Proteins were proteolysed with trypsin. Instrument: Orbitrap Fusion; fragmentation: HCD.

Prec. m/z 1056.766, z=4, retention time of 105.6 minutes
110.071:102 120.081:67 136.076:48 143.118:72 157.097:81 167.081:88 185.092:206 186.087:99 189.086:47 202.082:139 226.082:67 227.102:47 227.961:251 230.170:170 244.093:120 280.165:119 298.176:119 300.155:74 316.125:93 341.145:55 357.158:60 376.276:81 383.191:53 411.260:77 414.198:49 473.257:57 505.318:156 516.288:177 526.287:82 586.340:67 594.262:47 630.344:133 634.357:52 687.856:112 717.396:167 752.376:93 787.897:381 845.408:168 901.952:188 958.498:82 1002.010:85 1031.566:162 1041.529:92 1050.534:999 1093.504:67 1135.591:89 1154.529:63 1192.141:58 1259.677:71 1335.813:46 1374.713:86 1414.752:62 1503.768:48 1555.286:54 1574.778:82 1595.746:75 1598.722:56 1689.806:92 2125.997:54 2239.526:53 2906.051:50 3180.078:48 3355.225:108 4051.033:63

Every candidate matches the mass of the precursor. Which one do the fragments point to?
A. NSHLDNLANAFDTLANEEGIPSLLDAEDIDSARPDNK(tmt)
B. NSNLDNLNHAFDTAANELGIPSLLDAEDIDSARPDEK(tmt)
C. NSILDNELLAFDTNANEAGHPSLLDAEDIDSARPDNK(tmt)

The answer is B, NSNLDNLNHAFDTAANELGIPSLLDAEDIDSARPDEK(tmt).

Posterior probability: 0.99
Identified fragments:
- 1050.534: y17++
- 787.897: y12++
- 185.092: PS internal
- 901.952: y14++
- 516.288: y7++
- 230.170: whole tag
- 845.408: y13++
- 717.396: y4
- 1031.566: y7
- 505.318: y2
- 202.082: b2
- 630.344: y9++
- 244.093: NE internal
- 280.165: IPS-H2O internal
- 298.176: IPS internal
- 687.856: y10++
- 110.071: H immonium
- 186.087: AN internal
- 316.125: b3
- 752.376: y11++
- 1041.529: y17-H2O++
- 1689.806: y13
- 1135.591: y19++
- 167.081: PS-H2O internal
- 1374.713: y10
- 1002.010: y16++
- 958.498: y15++
- 526.287: PSLLD internal
- 1574.778: y12
- 376.276: y1
- 157.097: PS-CO internal
- 411.260: IPSL internal
- 300.155: ELG internal
- 1259.677: y9
- 1093.504: b10
- 120.081: F immonium
- 226.082: NE-H2O internal
- 1192.141: y20++
- 1598.722: b15
- 414.198: NELG internal